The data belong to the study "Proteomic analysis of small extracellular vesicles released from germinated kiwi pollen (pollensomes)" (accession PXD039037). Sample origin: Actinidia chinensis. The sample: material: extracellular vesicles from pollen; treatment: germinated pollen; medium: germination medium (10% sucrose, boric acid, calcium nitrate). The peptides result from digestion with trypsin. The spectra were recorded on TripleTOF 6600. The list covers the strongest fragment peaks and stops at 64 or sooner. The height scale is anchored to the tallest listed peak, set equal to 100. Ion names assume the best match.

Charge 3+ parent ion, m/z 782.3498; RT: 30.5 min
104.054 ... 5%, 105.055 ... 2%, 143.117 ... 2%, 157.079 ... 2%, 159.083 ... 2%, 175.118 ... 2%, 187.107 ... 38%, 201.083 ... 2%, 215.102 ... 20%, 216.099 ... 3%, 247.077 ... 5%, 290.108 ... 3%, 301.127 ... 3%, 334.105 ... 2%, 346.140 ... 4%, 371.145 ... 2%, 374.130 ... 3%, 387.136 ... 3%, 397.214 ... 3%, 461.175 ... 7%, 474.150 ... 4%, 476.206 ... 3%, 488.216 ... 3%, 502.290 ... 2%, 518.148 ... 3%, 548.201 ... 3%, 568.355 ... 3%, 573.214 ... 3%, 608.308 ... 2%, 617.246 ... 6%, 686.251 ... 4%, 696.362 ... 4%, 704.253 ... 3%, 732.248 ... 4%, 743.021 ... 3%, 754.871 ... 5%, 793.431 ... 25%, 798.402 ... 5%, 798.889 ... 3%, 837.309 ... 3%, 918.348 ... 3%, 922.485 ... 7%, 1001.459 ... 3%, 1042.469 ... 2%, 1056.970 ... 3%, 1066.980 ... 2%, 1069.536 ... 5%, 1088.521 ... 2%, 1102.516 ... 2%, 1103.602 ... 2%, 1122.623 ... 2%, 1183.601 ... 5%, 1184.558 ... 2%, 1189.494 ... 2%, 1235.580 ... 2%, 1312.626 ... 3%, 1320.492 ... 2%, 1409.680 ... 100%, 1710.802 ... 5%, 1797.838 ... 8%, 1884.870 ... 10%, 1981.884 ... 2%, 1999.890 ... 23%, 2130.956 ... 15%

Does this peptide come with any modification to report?
No, none.

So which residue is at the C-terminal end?
R, arginine.

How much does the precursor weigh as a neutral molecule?
The value is 2344.028 Da, the product of (m/z − 1.00728) and 3.

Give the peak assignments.
175.118: y1 +R, 502.290: y4 +DIV, 793.431: y7 +PGH, 397.214: y7^2+, 922.485: y8 +E, 1069.536: y9 +F, 1183.601: y10 +N, 1312.626: y11 +E, 1409.680: y12 +P, 754.871: y13^2+ +V, 798.402: y14^2+ +S, 1710.802: y15 +D, 1797.838: y16 +S, 1884.870: y17 +S, 1999.890: y18 +D, 2130.956: y19 +M, 215.102: b2 +DV, 346.140: b3 +M, 461.175: b4 +D, 548.201: b5 +S, 837.309: b8 +SDS, 1981.884: y18-H2O, 1056.970: y19-H2O^2+, 732.248: b7-H2O, 918.348: b9-H2O, 187.107: a2, 334.105: internal-MDS, 488.216: internal-PENF, 104.054: immonium M

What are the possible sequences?
DVMDSSDSVPENFEPGHDIVR (0.99)

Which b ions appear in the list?
b2, b3, b4, b5 and b8.